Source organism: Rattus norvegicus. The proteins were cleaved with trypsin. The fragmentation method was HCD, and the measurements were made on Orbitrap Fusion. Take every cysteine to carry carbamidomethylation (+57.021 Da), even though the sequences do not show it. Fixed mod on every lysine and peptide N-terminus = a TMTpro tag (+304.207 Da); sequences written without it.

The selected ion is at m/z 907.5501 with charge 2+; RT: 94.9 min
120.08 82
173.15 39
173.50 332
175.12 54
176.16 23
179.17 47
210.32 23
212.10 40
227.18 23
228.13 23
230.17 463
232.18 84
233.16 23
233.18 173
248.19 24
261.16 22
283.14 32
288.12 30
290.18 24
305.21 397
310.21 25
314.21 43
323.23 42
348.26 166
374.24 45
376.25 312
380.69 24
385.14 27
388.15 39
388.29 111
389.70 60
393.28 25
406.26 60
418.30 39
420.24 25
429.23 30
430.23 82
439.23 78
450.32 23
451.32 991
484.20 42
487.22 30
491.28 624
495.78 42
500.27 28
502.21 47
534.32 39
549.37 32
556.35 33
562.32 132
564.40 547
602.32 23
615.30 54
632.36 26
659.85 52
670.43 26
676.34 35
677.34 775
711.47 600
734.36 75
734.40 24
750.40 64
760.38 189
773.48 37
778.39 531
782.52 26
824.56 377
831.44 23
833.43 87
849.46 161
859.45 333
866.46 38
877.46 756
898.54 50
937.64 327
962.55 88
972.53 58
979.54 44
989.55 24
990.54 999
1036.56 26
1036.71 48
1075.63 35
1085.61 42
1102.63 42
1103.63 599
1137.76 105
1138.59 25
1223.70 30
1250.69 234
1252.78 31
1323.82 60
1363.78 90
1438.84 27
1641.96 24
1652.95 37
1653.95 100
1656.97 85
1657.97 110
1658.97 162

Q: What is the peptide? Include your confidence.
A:
1. ADADTVLLFLK, probability 0.99

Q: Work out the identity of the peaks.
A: y1 (451.32), y2 (564.40), y3 (711.47), y4 (824.56), y5 (937.64), y6 (1036.71), y7 (1137.76), y8 (1252.78), y9 (1323.82), y10 (1438.84), b1 (376.25), b2 (491.28), b3 (562.32), b4 (677.34), b5 (778.39), b6 (877.46), b7 (990.54), b8 (1103.63), b9 (1250.69), b10 (1363.78), b5-H2O (760.38), b6-H2O (859.45), b7-H2O (972.53), b8-H2O (1085.61), a1 (348.26), a3 (534.32), a5 (750.40), a6 (849.46), a7 (962.55), a8 (1075.63), prec-H2O++ (898.54), internal-LL (227.18), internal-LF-CO (233.16), internal-LF (261.16), internal-ADT (288.12), internal-TVL (314.21), internal-LLF (374.24), internal-DTVL (429.23), immonium F (120.08), intact tag (305.21)

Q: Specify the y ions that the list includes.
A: y1, y2, y3, y4, y5, y6, y7, y8, y9 and y10.

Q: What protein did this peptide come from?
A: Sacsin (Sacs, D4A1D3), residues 300 to 310 (other genes whose proteins hold it: 1).

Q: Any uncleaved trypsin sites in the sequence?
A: Zero.

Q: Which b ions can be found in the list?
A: b1, b2, b3, b4, b5, b6, b7, b8, b9 and b10.